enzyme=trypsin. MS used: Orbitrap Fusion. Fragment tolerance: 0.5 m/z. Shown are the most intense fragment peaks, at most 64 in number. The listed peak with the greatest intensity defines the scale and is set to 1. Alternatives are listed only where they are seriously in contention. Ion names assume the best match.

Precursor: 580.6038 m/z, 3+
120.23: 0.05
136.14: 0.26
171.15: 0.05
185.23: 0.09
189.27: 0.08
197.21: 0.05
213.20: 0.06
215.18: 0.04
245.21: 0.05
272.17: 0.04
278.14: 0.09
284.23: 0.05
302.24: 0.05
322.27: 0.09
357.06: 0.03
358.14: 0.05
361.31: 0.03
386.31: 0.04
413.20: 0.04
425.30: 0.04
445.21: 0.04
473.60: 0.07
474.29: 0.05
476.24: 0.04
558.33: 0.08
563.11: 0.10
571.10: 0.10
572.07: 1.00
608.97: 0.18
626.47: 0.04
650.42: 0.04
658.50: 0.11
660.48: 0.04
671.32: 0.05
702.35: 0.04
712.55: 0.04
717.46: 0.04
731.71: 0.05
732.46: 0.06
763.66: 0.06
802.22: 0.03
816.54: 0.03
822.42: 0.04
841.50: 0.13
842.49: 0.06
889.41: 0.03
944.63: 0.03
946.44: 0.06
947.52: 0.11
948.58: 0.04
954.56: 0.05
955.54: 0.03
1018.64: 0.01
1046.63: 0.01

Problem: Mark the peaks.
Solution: 322.27 -> y2, 889.41 -> y7, 946.44 -> y8, 608.97 -> y11^2+, 658.50 -> y12^2+, 278.14 -> b3, 425.30 -> b4, 563.11 -> b6-H2O, 120.23 -> imm F, 136.14 -> imm Y

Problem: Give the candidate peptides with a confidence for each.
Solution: GGYFVGNVGPAHM(ox)DFR (0.99)